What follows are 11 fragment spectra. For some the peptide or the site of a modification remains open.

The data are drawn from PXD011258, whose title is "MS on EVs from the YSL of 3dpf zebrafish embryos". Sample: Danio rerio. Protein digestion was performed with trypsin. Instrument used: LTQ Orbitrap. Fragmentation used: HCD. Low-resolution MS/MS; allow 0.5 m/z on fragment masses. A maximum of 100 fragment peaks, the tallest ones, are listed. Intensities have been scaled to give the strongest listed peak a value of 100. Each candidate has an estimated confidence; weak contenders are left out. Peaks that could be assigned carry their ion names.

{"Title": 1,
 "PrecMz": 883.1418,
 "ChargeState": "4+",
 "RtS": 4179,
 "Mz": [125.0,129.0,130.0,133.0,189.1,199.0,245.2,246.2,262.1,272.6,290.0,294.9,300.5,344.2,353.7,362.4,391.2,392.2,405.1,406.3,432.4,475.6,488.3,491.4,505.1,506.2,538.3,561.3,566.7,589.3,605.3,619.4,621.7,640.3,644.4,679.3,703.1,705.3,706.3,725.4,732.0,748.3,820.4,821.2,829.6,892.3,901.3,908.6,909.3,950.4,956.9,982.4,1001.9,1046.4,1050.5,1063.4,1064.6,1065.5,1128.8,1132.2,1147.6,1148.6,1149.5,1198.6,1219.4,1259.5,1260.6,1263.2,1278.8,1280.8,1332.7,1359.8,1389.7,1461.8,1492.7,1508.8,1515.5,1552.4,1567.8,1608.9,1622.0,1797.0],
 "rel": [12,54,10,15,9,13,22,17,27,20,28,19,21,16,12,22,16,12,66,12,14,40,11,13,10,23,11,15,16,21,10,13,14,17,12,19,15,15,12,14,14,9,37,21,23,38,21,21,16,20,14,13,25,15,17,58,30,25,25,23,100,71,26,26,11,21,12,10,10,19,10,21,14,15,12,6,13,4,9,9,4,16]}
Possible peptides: unassigned

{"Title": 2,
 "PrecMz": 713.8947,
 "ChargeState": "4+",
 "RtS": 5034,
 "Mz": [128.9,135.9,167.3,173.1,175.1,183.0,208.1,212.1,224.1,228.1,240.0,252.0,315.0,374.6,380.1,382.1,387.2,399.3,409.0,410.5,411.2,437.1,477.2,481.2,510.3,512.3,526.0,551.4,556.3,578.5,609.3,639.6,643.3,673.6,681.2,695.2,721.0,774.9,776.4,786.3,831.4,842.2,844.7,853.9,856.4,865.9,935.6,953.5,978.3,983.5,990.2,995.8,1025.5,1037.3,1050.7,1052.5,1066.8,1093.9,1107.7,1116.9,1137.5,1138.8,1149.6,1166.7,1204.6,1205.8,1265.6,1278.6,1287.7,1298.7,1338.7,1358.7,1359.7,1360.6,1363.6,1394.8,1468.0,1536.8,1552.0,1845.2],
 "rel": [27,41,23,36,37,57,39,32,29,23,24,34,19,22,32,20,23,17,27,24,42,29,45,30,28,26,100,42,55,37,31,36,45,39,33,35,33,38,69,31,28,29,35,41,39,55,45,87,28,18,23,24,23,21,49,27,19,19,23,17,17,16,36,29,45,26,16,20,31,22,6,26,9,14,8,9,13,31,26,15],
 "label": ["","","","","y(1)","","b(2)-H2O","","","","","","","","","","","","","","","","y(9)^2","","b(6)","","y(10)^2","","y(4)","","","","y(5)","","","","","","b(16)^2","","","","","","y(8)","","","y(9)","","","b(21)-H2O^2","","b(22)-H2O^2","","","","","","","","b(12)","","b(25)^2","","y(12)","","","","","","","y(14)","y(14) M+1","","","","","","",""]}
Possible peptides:
1) KPGGGLKLLN[Deamidated]GTPLFGPPGPPAAASPFHR (confidence 0.90)

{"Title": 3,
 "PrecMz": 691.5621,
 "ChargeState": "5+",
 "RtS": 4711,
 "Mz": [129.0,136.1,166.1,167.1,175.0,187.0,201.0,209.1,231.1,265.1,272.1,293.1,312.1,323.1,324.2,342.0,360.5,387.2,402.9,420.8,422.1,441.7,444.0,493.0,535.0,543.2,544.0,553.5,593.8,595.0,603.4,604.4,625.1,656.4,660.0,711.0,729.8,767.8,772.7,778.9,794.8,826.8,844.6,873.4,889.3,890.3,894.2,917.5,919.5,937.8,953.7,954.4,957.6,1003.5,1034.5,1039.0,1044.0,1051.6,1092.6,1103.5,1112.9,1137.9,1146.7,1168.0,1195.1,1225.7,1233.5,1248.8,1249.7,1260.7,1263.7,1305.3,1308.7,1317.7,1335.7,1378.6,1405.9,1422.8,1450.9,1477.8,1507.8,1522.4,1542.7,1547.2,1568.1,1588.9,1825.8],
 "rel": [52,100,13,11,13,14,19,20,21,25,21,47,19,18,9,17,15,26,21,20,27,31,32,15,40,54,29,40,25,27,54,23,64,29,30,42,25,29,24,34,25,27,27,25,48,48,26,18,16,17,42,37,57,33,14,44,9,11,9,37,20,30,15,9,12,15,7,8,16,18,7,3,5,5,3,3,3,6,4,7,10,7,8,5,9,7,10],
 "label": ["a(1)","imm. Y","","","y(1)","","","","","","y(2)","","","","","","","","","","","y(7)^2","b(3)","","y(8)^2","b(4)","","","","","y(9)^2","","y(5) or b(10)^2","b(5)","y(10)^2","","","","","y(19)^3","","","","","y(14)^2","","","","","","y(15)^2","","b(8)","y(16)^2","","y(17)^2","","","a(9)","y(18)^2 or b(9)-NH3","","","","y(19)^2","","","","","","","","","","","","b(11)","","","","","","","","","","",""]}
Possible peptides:
1) RTE[Carbamidomethyl]VLTSLYEEAVKEDNTIHWTRPQKPR (confidence 0.25)
2) [Carbamidomethyl]-RTEVLTSLYEEAVKEDNTIHWTRPQKPR (confidence 0.25)
Too few site-determining ions to place the modification firmly.

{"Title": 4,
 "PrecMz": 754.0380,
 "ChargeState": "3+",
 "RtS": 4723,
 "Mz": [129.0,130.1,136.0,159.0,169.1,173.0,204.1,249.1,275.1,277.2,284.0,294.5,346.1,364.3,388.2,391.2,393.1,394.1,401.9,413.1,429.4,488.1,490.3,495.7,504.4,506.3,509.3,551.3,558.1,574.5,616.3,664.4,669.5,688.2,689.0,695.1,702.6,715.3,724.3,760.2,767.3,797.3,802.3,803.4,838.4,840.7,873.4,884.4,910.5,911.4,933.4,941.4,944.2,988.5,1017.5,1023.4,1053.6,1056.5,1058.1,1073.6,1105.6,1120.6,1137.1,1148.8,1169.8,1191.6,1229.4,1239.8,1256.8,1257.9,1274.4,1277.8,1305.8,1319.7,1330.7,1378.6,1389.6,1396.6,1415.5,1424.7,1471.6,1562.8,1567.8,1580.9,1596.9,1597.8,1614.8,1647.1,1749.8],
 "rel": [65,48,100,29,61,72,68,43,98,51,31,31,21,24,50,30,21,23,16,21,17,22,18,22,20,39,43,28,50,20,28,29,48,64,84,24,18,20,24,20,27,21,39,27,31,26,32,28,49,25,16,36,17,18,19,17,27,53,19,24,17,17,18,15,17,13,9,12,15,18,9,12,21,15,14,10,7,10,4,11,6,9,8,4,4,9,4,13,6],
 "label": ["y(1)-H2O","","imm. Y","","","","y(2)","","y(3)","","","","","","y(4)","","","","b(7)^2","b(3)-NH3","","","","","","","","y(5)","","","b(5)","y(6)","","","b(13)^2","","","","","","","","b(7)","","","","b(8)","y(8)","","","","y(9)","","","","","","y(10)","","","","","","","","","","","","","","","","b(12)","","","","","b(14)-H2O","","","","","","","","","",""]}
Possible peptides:
1) [Carbamidomethyl]-IMKGEADAMSLDGGYLYIAGK (confidence 0.50)
2) IMK[Carbamidomethyl]GEADAMSLDGGYLYIAGK (confidence 0.15)
3) IMKGE[Carbamidomethyl]ADAMSLDGGYLYIAGK (confidence 0.05)
Too few site-determining ions to place the modification firmly.

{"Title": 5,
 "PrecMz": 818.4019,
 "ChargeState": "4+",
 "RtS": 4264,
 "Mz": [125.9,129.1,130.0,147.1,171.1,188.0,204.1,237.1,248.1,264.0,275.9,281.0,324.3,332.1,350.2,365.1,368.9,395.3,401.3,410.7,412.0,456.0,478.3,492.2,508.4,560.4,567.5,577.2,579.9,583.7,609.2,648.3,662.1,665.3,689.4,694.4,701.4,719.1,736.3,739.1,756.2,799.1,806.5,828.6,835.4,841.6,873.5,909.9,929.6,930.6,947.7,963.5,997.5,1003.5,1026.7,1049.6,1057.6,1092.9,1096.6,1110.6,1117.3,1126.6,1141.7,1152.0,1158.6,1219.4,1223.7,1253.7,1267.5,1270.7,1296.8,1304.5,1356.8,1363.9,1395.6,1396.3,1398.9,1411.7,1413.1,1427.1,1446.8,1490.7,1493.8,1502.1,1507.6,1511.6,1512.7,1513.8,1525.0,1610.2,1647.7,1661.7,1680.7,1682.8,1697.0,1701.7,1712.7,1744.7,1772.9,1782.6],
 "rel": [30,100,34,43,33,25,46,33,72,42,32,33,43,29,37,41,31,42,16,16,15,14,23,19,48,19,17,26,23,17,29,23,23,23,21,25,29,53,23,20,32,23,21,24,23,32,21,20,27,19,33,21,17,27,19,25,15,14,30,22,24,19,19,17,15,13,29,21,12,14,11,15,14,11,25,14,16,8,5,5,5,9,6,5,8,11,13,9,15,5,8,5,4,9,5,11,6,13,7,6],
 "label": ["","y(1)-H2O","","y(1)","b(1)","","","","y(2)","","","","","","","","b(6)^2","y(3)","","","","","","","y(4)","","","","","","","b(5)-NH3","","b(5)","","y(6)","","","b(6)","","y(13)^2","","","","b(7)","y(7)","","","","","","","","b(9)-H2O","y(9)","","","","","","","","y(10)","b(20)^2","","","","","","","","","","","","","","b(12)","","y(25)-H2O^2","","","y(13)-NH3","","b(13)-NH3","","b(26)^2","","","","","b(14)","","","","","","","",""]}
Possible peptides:
1) [Acetyl]-QQTQHAVEGDC[Carbamidomethyl]DIHVLKQDGQFSVLFTK (confidence 0.85)

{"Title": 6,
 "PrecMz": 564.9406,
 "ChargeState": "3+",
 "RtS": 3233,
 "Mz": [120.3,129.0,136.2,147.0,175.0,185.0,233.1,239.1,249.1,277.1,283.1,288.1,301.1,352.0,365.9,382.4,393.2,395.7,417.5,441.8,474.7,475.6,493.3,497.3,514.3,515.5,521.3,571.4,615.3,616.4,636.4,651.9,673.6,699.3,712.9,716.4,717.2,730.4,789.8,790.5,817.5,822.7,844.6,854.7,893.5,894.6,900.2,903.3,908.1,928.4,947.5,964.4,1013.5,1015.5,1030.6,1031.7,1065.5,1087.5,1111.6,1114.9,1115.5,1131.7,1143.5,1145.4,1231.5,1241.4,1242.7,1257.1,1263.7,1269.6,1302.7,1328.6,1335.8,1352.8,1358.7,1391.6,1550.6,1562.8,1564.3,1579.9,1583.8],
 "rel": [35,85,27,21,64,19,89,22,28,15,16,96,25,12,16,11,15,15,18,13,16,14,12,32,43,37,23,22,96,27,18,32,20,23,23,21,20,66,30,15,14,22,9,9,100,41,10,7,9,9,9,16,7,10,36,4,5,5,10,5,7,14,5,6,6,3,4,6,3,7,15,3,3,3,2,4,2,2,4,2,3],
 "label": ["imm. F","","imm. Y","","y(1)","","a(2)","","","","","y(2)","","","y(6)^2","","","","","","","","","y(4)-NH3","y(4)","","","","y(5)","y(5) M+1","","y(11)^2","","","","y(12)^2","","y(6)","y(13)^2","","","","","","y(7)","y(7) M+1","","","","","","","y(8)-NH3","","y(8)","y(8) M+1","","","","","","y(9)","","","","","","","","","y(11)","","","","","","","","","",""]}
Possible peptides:
1) IFEGNTHYDTPEIR picked at isotope +1 (confidence 0.99)

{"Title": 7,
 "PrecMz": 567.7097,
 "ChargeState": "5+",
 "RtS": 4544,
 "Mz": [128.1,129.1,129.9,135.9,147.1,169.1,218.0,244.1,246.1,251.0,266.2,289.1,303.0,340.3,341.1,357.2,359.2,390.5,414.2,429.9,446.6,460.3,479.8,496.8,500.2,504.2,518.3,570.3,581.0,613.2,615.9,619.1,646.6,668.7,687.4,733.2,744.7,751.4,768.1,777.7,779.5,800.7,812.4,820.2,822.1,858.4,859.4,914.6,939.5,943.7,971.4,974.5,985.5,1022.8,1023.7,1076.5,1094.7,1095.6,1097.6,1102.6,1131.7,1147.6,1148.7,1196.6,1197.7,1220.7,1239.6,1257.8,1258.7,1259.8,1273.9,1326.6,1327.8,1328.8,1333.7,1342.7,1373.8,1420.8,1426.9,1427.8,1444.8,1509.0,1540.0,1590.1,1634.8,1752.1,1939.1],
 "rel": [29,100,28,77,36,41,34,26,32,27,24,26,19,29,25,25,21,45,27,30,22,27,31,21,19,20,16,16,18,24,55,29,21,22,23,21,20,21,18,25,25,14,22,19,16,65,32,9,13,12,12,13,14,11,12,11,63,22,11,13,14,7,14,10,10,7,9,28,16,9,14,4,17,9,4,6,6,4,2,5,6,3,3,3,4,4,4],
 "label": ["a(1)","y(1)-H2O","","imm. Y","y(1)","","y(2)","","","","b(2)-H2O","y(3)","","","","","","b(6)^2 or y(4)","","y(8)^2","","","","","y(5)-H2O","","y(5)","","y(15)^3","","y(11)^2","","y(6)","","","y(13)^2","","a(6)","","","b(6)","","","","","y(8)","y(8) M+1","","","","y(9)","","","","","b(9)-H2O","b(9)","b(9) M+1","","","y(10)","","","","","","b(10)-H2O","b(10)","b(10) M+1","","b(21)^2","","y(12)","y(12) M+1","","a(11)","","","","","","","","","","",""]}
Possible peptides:
1) [Acetyl]-LKRPIELSDYIHPVC[Carbamidomethyl]LPDKQTAAK (confidence 0.60)
2) LK[Acetyl]RPIELSDYIHPVC[Carbamidomethyl]LPDKQTAAK (confidence 0.10)
Too few site-determining ions to place the modification firmly.

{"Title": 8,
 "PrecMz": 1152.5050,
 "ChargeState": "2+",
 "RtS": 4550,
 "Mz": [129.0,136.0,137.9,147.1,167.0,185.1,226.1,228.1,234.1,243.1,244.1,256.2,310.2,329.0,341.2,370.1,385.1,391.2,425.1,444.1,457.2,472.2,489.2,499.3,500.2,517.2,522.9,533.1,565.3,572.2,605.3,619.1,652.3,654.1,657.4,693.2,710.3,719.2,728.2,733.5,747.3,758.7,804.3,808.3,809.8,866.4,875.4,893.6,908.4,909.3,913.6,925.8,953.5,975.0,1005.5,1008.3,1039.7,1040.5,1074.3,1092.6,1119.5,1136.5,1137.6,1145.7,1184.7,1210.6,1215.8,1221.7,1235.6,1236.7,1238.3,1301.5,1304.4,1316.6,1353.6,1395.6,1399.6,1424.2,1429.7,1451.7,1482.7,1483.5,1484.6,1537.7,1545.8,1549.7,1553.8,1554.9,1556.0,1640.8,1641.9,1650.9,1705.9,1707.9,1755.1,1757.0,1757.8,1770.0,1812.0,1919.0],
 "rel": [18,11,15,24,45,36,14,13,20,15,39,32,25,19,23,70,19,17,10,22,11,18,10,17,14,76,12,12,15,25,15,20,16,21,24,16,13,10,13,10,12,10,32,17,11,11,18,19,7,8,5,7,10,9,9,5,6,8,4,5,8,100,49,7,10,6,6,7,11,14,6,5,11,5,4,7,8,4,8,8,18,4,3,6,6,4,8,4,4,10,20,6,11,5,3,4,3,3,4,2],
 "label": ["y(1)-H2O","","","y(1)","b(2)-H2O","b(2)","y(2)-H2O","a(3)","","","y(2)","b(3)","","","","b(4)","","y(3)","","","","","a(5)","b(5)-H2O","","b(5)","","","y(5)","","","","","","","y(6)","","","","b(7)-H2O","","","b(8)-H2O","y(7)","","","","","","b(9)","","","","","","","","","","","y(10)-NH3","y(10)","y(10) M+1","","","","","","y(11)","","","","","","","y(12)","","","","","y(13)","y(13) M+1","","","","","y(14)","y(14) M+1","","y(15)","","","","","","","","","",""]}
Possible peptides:
1) [Acetyl]-AAANFFSASC[Carbamidomethyl]VPC[Carbamidomethyl]ADQSSFPK (confidence 0.90)

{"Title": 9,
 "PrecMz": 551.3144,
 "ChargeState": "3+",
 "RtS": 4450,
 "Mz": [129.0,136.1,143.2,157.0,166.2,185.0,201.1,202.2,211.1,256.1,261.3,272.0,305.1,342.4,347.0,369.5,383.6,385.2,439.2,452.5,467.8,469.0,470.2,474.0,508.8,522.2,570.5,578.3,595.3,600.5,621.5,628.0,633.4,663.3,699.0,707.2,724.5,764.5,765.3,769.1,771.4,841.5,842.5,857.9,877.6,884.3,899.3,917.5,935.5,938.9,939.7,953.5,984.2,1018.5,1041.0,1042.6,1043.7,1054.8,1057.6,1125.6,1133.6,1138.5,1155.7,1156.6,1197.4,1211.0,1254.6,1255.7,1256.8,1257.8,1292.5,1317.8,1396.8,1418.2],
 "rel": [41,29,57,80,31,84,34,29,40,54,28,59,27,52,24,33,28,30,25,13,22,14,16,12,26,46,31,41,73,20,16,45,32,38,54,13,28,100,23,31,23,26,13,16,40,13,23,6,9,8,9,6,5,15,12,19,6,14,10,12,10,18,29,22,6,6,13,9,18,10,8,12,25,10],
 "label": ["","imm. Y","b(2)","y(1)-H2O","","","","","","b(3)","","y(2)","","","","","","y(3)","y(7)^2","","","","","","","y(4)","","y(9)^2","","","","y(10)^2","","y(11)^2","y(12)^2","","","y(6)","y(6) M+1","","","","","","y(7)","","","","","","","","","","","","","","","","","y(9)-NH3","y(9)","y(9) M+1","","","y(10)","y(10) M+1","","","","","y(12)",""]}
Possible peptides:
1) AALAAVDYINKHLPR (confidence 0.99)

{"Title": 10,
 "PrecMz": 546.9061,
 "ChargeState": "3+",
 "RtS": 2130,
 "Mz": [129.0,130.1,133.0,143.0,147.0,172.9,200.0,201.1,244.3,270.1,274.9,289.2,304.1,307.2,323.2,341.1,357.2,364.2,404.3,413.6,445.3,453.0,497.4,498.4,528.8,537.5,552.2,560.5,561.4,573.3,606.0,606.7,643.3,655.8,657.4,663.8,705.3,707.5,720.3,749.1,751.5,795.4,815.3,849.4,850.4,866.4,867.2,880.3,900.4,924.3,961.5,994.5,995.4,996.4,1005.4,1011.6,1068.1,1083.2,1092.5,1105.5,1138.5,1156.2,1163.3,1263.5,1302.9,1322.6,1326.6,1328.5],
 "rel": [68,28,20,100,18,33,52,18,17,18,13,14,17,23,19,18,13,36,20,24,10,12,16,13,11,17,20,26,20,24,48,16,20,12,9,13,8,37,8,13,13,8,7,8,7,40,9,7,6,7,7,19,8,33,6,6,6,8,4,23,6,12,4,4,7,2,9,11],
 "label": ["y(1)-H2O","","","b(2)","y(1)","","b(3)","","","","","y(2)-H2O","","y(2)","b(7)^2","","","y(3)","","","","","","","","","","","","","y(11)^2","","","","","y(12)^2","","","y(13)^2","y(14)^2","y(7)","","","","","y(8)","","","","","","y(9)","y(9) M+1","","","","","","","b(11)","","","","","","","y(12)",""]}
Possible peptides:
1) AAGLDGC[Carbamidomethyl]KDC[Carbamidomethyl]GGLGC[Carbamidomethyl]K (confidence 0.99)

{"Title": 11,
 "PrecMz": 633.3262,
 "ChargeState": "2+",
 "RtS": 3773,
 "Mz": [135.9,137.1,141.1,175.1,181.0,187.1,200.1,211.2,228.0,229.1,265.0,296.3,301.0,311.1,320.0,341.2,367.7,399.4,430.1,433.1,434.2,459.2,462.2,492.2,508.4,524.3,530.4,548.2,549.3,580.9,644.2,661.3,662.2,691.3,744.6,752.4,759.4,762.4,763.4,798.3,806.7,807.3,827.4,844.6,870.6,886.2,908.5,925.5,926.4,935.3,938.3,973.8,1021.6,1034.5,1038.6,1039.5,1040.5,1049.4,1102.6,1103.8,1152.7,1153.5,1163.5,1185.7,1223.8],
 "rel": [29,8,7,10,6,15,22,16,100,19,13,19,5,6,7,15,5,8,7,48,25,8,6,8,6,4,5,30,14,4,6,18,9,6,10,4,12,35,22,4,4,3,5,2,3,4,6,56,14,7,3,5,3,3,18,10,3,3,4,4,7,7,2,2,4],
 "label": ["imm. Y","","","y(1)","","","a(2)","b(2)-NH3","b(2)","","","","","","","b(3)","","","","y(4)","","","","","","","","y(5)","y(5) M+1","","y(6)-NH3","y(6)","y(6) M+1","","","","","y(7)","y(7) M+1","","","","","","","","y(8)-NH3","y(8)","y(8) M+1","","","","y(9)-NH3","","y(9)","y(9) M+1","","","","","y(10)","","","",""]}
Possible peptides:
1) INIYTLN[Deamidated]GNSR (confidence 0.95)